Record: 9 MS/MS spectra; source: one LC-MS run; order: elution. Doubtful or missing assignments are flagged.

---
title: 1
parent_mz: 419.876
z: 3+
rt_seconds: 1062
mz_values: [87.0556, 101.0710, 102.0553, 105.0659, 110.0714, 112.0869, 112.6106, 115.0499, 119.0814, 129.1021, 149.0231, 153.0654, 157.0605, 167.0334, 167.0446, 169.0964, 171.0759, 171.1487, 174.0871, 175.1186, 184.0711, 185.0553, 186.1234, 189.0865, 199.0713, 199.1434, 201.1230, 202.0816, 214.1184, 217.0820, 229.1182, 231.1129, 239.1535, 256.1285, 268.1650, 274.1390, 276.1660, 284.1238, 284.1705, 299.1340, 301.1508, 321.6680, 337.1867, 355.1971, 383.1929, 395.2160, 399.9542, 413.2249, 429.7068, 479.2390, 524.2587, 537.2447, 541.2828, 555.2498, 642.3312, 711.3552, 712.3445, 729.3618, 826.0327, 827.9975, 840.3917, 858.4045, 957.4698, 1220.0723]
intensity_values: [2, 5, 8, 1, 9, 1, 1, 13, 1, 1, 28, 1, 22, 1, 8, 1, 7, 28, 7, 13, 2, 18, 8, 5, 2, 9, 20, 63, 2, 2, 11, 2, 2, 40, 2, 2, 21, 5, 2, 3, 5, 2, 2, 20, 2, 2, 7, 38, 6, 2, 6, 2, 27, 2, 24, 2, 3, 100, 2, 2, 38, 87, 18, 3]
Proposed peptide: SNVVESTQHTR [0.99]
Modifications: none; Formula: C50H84N18O20; Calculated mass: 1256.6109 Da; Explained intensity: 78%; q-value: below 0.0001
Fragment assignments: 175.1186: y1, 276.1660: y2, 413.2249: y3, 541.2828: y4, 642.3312: y5, 321.6680: y5(2+), 729.3618: y6, 858.4045: y7, 429.7068: y7(2+), 957.4698: y8, 479.2390: y8(2+), 202.0816: b2, 301.1508: b3, 395.2160: y3-H2O, 524.2587: y4-NH3, 711.3552: y6-H2O, 840.3917: y7-H2O, 184.0711: b2-H2O, 185.0553: b2-NH3, 284.1238: b3-NH3, 383.1929: b4-NH3, 174.0871: a2, 171.0759: ST-H2O internal, 171.1487: VV-CO internal, 186.1234: NV-CO internal, 189.0865: ST internal, 199.0713: ES-H2O internal, 199.1434: VV internal, 201.1230: VE-CO internal, 214.1184: NV internal, 217.0820: ES internal, 229.1182: VE internal, 87.0556: imm. N, 101.0710: imm. Q, 102.0553: imm. E, 110.0714: imm. H, 112.0869: imm. R-NH3

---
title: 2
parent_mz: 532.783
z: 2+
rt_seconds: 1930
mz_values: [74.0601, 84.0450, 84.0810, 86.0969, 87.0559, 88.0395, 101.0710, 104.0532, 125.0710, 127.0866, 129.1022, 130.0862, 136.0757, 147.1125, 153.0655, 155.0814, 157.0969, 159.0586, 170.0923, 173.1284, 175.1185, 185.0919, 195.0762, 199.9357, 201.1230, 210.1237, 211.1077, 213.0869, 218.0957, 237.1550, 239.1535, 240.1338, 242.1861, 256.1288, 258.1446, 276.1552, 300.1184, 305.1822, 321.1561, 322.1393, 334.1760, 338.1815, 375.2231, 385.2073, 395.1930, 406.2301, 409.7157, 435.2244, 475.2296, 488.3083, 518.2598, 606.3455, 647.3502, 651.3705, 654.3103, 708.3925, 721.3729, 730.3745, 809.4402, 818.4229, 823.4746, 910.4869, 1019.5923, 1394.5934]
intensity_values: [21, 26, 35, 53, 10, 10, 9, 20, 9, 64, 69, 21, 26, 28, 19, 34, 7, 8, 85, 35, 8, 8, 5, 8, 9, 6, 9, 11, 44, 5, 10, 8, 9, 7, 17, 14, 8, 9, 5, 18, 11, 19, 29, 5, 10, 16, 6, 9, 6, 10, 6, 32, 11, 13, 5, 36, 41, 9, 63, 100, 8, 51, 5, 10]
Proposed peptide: GPTTGYIVEK [0.99]
Modifications: none; Formula: C48H77N11O16; Calculated mass: 1063.5550 Da; Explained intensity: 50%; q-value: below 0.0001
Fragment assignments: 147.1125: y1, 276.1552: y2, 375.2231: y3, 488.3083: y4, 651.3705: y5, 708.3925: y6, 809.4402: y7, 910.4869: y8, 155.0814: b2, 256.1288: b3, 129.1022: y1-H2O, 130.0862: y1-NH3, 258.1446: y2-H2O, 127.0866: a2, 322.1393: TGY internal, 334.1760: GYI internal, 435.2244: TGYI internal, 74.0601: imm. T, 84.0450: imm. E-H2O, 84.0810: imm. K-NH3, 86.0969: imm. L/I, 136.0757: imm. Y
Likely also present: NMPDSLTSAK (2+, m/z 532.26): 305.1822: y3, 406.2301: y4, 606.3455: y6, 721.3729: y7, 818.4229: y8

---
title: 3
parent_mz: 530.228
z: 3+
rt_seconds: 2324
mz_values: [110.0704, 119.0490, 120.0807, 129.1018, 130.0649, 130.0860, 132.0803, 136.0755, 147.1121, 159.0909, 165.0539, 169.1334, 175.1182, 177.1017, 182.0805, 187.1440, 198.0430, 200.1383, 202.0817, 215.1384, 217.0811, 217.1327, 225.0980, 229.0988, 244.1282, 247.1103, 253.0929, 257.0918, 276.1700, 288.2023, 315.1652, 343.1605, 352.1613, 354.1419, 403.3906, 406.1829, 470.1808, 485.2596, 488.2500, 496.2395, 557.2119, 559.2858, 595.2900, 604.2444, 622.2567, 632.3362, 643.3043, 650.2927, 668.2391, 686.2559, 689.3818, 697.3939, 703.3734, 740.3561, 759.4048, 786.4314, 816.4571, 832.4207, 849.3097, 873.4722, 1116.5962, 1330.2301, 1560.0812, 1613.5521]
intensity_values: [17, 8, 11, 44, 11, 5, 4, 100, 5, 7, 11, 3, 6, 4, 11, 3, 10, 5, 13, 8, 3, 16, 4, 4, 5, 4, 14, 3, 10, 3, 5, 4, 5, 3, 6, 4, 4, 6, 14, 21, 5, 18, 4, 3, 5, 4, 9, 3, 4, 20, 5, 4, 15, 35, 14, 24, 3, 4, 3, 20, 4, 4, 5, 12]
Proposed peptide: M(+15.99)ANHSEYPFKDAY [0.99]
Modifications: oxidation on M1; Formula: C71H97N17O23S; Calculated mass: 1587.6664 Da; Explained intensity: 45%; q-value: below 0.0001
Fragment assignments: 182.0805: y1, 496.2395: y4, 643.3043: y5, 740.3561: y6, 470.1808: b4, 557.2119: b5, 686.2559: b6, 849.3097: b7, 406.1829: b4-CH4SO, 622.2567: b6-CH4SO, 668.2391: b6-H2O, 315.1652: KDA internal, 354.1419: HSE internal, 488.2500: PFKD internal, 559.2858: PFKDA internal, 110.0704: imm. H, 120.0807: imm. F, 136.0755: imm. Y

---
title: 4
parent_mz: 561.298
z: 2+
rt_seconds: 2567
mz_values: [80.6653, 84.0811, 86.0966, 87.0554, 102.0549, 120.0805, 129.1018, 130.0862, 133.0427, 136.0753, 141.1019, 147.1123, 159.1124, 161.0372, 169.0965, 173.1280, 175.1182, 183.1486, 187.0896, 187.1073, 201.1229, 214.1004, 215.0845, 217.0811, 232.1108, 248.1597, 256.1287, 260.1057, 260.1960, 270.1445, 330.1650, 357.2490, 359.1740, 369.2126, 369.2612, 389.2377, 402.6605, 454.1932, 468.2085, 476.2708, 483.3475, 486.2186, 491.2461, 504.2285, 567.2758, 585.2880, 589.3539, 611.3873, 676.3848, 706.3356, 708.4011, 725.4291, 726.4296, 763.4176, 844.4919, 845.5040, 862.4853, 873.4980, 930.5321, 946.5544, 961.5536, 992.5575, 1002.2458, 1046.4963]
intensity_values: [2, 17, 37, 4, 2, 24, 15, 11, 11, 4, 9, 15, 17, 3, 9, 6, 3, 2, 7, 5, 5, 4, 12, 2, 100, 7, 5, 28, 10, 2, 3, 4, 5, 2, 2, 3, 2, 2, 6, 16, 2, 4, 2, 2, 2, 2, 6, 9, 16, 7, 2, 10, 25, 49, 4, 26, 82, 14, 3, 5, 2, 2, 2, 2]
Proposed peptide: C(+57.02)VVSSISELK [0.99]
Modifications: carbamidomethylation on C1; Formula: C47H84N12O17S; Calculated mass: 1120.5798 Da; Explained intensity: 68%; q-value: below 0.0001
Fragment assignments: 147.1123: y1, 260.1960: y2, 389.2377: y3, 476.2708: y4, 589.3539: y5, 676.3848: y6, 763.4176: y7, 862.4853: y8, 961.5536: y9, 260.1057: b2, 359.1740: b3, 129.1018: y1-H2O, 130.0862: y1-NH3, 133.0427: a1, 232.1108: a2, 159.1124: VS-CO internal, 169.0965: VS-H2O internal, 173.1280: SI-CO internal, 187.1073: VS internal, 201.1229: SI internal, 217.0811: SE internal, 330.1650: ISE internal, 84.0811: imm. K-NH3, 86.0966: imm. L/I, 102.0549: imm. E

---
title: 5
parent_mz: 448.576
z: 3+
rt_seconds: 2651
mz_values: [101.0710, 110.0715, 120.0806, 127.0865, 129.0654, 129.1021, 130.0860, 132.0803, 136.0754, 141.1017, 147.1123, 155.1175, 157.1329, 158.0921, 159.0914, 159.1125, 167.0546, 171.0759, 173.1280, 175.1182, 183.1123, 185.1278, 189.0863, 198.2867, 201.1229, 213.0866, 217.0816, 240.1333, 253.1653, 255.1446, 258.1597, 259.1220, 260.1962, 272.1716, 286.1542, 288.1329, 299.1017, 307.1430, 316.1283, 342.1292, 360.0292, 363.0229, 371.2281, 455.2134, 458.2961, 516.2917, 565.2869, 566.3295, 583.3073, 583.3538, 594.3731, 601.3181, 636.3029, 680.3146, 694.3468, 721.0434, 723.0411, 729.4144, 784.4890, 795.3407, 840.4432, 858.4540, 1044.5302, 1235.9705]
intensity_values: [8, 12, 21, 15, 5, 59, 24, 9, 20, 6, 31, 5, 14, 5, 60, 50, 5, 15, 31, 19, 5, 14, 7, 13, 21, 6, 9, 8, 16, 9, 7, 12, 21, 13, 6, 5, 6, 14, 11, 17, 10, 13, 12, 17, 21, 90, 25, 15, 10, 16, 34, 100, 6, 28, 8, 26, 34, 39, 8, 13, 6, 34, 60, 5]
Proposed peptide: LSVWEKPDELK [0.99]
Modifications: none; Formula: C62H98N14O19; Calculated mass: 1342.7133 Da; Explained intensity: 43%; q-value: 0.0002
Fragment assignments: 147.1123: y1, 260.1962: y2, 601.3181: y5, 729.4144: y6, 858.4540: y7, 1044.5302: y8, 201.1229: b2, 129.1021: y1-H2O, 130.0860: y1-NH3, 371.2281: y3-H2O, 583.3073: y5-H2O, 840.4432: y7-H2O, 183.1123: b2-H2O, 173.1280: a2, 342.1292: PDE internal, 455.2134: PDEL internal, 159.0914: imm. W

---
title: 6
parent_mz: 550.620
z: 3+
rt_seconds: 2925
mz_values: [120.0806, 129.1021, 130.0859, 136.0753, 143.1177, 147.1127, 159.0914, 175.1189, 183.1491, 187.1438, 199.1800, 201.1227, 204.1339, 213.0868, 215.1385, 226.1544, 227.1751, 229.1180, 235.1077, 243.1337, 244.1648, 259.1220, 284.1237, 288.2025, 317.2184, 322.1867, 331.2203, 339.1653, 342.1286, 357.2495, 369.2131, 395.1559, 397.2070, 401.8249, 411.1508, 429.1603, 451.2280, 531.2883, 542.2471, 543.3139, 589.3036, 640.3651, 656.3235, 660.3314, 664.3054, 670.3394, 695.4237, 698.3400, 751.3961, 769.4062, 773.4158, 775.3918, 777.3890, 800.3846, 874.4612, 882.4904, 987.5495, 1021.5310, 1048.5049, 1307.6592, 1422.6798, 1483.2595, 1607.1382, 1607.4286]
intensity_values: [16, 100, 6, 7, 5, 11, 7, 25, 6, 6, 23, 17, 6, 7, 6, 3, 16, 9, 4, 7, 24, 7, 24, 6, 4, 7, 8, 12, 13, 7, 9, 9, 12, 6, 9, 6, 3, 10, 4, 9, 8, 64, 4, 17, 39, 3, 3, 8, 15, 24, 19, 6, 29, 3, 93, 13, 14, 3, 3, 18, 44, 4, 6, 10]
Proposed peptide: VKDLETFLDEERR [0.90]
Modifications: none; Formula: C71H116N20O25; Calculated mass: 1648.8420 Da; Explained intensity: 17%; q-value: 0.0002
Fragment assignments: 175.1189: y1, 331.2203: y2, 589.3036: y4, 1307.6592: y10, 1422.6798: y11, 531.2883: b9(2+), 660.3314: b11(2+), 800.3846: y6-NH3, 1048.5049: y8-NH3, 120.0806: imm. F
Likely also present: VKPDESILEPADLPK (3+, m/z 550.97): 147.1127: y1, 244.1648: y2, 357.2495: y3, 543.3139: y5, 640.3651: y6, 656.3235: b6, 769.4062: b7, 882.4904: b8

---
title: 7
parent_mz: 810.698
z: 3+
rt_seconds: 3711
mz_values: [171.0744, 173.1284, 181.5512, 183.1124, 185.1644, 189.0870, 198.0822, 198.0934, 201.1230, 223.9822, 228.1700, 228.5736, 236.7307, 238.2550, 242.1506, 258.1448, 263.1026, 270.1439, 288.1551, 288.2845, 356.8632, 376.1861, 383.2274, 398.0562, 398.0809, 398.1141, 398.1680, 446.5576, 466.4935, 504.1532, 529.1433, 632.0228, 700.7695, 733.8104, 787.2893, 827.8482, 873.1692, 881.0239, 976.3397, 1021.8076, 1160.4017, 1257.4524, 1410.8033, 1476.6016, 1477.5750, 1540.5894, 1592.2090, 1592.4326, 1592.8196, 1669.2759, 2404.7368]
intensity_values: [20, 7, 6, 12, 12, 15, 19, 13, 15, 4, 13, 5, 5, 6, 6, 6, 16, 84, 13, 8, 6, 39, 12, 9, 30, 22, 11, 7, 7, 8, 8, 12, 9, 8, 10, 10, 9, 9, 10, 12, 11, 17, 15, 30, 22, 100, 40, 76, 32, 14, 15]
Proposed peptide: STVIFDVKPWGDDTDM(+15.99)AEMEK [0.35] or STVIFDVKPWGDDTDMAEM(+15.99)EK [0.25]
Too few site-determining ions to place the modification firmly.
Fragment assignments, taking the likeliest candidate: 1257.4524: y11, 1540.5894: y13, 189.0870: b2, 288.1551: b3, 258.1448: y2-H2O, 1476.6016: y13-CH4SO, 171.0744: b2-H2O, 270.1439: b3-H2O, 383.2274: b4-H2O, 376.1861: IFD internal

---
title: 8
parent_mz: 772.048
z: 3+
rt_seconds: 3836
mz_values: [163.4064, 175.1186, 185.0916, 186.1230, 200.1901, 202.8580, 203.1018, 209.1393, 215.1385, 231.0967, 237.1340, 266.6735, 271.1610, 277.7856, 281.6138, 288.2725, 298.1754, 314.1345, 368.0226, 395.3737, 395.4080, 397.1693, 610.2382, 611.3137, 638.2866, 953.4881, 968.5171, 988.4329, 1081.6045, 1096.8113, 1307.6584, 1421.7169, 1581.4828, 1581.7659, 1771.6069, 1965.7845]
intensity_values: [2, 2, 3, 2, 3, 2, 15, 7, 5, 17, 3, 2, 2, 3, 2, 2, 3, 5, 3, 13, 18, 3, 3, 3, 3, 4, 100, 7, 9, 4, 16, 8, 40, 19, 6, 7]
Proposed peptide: TETTLYGQSDHLPLFYSVSR [0.90]
Modifications: none; Formula: C104H156N26O34; Calculated mass: 2313.1277 Da; Explained intensity: 45%; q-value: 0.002
Fragment assignments: 175.1186: y1, 611.3137: y5, 968.5171: y8, 1081.6045: y9, 231.0967: b2, 314.1345: b3-H2O, 203.1018: a2, 215.1385: TL internal

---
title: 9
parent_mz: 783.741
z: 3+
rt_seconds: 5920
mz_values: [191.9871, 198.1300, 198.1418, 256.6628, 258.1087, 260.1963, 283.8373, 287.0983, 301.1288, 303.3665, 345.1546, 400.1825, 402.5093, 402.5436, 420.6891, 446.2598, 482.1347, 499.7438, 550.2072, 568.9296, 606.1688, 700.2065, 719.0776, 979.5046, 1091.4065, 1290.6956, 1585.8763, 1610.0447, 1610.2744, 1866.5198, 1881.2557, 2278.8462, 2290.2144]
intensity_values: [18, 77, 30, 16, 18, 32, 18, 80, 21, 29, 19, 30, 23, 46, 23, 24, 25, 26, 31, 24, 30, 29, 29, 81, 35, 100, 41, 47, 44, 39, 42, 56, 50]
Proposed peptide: DGNLVLWNFPTLYEQIADLK [0.90]
Modifications: none; Formula: C110H165N25O32; Calculated mass: 2348.2052 Da; Explained intensity: 28%; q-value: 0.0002
Fragment assignments: 260.1963: y2, 446.2598: y4, 979.5046: y8, 1290.6956: y11, 287.0983: b3, 400.1825: b4

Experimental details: Source organism: Schistosoma mansoni. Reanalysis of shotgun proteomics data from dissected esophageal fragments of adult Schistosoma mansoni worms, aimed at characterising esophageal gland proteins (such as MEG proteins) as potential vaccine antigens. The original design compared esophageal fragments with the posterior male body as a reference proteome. The digestion used trypsin. These spectra were measured on Q Exactive HF.